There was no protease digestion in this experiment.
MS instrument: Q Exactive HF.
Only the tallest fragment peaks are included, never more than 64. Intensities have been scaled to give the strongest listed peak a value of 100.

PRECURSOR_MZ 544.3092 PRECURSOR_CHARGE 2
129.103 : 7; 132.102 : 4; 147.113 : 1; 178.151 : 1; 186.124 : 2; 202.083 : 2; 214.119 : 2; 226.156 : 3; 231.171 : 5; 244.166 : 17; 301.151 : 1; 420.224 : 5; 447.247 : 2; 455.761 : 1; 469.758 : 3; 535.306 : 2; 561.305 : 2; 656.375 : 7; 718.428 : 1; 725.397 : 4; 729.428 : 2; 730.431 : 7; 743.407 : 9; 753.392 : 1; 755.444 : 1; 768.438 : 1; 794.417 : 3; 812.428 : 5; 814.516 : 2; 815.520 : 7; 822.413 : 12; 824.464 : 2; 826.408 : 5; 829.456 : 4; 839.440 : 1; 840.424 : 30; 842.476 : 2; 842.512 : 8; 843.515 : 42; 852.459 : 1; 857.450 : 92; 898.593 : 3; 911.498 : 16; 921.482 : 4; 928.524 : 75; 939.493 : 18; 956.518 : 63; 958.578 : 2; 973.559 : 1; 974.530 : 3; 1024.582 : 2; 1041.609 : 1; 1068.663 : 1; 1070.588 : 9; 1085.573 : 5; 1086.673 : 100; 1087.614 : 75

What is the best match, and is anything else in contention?
KREELSNVL
Certainty: very strong

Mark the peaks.
132.102 -> y1 +L | 231.171 -> y2 +V | 656.375 -> b5 | 743.407 -> b6 +S | 857.450 -> b7 +N | 956.518 -> b8 +V | 725.397 -> b6-H2O | 839.440 -> b7-H2O | 840.424 -> b7-NH3 | 420.224 -> b7-H2O 2+ | 939.493 -> b8-NH3 | 469.758 -> b8-H2O 2+ | 829.456 -> a7 | 928.524 -> a8 | 535.306 -> p-H2O 2+ | 1087.614 -> p | 301.151 -> int SNV

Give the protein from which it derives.
Large ribosomal subunit protein eL36 (RPL36, Q9Y3U8), residues 86 to 94.

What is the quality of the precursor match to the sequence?
Using the theoretical m/z of 544.3089, one obtains an error of +0.5 ppm.

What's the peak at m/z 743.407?
m/z 743.407, ion b6, the first 6 residues (KREELS), charge 1+.